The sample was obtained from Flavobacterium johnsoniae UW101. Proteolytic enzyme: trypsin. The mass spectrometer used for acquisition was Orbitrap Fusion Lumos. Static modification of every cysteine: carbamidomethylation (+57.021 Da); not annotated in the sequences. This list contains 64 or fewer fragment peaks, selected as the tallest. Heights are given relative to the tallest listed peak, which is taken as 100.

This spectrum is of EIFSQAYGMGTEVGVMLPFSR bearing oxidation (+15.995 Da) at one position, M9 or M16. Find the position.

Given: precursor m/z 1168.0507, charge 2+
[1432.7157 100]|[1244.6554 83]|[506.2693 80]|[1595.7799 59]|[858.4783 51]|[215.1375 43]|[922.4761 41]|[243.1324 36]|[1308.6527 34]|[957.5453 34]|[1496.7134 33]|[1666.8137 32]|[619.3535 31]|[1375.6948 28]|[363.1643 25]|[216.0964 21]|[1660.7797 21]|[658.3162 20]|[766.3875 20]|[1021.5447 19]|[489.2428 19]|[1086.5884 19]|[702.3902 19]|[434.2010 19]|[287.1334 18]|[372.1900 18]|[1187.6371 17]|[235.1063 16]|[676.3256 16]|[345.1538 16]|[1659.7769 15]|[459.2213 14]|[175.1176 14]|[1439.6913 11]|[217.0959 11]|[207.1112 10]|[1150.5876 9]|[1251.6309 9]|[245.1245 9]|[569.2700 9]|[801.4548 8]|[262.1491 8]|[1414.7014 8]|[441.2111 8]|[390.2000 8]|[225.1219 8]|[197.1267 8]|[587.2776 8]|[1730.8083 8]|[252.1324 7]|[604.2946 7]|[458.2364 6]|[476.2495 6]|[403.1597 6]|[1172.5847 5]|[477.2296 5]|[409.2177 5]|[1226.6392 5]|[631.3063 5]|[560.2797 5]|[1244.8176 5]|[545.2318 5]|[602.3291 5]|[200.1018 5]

Localized to M16: EIFSQAYGMGTEVGVM(ox)LPFSR. y6 at 766.3875, y8 at 922.4761 and y12 at 1308.6527: consistent with M16, not with M9.

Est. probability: 0.99
Peak identities: y1 at 175.1176; internal QA at 200.1018; internal FS-CO at 207.1112; a2 at 215.1375; internal SQ at 216.0964; internal FS-H2O at 217.0959; b2-H2O at 225.1219; internal FS at 235.1063; b2 at 243.1324; y2-NH3 at 245.1245; y2 at 262.1491; internal SQA at 287.1334; internal FSQ-H2O at 345.1538; internal FSQ at 363.1643; b3-H2O at 372.1900; b3 at 390.2000; y3 at 409.2177; internal FSQA at 434.2010; b4-H2O at 459.2213; internal IFSQ at 476.2495; b4 at 477.2296; y4-NH3 at 489.2428; y4 at 506.2693; b5-H2O at 587.2776; y5-NH3 at 602.3291; y5 at 619.3535; b6-H2O at 658.3162; b6 at 676.3256; y6-CH4SO at 702.3902; y6 at 766.3875; y7-CH4SO at 801.4548; y8-CH4SO at 858.4783; y8 at 922.4761; y9-CH4SO at 957.5453; y9 at 1021.5447; y10-CH4SO at 1086.5884; y10 at 1150.5876; y11-CH4SO at 1187.6371; y12-CH4SO at 1244.6554; y11 at 1251.6309; y12 at 1308.6527; y13-CH4SO at 1375.6948; y14-CH4SO at 1432.7157; y13 at 1439.6913; y14 at 1496.7134; y15-CH4SO at 1595.7799; y15 at 1659.7769; y15 M+1 at 1660.7797; y16-CH4SO at 1666.8137; y16 at 1730.8083